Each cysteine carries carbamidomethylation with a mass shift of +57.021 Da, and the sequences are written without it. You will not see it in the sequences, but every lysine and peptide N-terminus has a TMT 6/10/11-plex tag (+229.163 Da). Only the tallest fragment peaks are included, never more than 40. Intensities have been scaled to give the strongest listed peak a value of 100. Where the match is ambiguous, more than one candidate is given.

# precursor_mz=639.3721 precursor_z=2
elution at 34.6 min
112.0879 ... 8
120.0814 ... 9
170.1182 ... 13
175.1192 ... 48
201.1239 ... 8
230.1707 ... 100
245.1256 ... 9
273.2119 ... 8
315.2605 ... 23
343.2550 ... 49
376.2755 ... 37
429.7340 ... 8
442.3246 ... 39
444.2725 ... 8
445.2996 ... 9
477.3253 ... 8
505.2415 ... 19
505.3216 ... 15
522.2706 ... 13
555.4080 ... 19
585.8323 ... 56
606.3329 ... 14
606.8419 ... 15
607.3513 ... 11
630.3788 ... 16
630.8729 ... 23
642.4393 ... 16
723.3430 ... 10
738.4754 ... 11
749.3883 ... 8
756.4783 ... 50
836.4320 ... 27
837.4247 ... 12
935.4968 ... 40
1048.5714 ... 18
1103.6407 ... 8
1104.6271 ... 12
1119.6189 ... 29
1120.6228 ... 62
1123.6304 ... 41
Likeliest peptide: LVISNPYSR
Certainty: 99%
Modified residues: only the fixed ones; Elemental formula: C55[13C]4H97N14[15N]O16; Theoretical neutral mass: 1276.7342 Da; Bonds covered: 6 of 8; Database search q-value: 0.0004; Organism: Mus musculus; Order not shown by the fragments: P6-S8
Interpreted peaks: whole tag (230.17); b5 (756.48); b1 (343.26); y1 (175.12); y8 (935.50); b2 (442.32); y7 (836.43); a1 (315.26); b3 (555.41); y4-17 (505.24); b4 (642.44); y4 (522.27); b5-18 (738.48); y6 (723.34); y2-17 (245.13); int. IS (201.12); Imm-R-17 (112.09); b8 (1103.64)

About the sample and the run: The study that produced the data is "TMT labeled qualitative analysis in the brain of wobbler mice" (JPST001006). The sample was taken from Mus musculus. Peptides were generated by digestion with trypsin. Acquired on Q Exactive.